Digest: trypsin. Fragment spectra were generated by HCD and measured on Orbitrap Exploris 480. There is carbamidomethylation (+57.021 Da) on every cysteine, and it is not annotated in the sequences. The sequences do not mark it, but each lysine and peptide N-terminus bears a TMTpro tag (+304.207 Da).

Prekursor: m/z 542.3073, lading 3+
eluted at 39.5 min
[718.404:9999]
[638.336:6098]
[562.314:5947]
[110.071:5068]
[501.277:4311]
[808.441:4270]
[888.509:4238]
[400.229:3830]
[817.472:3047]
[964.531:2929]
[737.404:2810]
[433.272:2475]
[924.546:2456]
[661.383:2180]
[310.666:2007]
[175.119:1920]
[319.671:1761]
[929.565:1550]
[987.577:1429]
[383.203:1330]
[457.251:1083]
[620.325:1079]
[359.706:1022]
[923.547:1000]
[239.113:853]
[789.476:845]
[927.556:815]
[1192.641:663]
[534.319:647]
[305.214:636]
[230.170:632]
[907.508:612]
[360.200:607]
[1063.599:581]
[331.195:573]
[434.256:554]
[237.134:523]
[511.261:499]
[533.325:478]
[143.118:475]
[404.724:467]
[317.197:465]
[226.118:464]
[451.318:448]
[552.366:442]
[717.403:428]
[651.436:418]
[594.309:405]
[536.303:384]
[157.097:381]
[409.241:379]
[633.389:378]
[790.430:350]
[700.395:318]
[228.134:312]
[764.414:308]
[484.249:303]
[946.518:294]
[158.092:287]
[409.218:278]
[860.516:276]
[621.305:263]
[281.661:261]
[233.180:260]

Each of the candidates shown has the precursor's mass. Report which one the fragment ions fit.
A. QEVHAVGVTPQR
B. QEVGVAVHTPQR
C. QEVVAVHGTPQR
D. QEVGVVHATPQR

Answer: B
Matched b and y ions per candidate: 9 for A, 19 for B, 10 for C and 14 for D.

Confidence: almost certain, 99%
Annotated peaks: 718.404: b4; 638.336: y5; 562.314: b2; 110.071: imm(H); 501.277: y4; 808.441: y7; 888.509: b6; 400.229: y3; 817.472: b5; 964.531: y9; 737.404: y6; 433.272: b1; 661.383: b3; 310.666: y5-H2O 2+; 175.119: y1; 319.671: y5 2+; 987.577: b7; 383.203: y3-NH3; 620.325: y5-H2O; 239.113: int. HT; 789.476: a5; 1192.641: y11; 534.319: a2; 305.214: cleaved tag; 907.508: y8; 360.200: y6-H2O 2+; 1063.599: y10; 237.134: int. VH; 404.724: y7 2+; 226.118: int. PQ; 536.303: precursor-H2O 3+; 157.097: int. VG; 633.389: a3; 790.430: y7-H2O; 700.395: b4-H2O; 228.134: int. GVA; 484.249: y4-NH3; 946.518: y9-H2O; 158.092: y1-NH3; 409.218: int. AVHT; 860.516: a6; 621.305: y5-NH3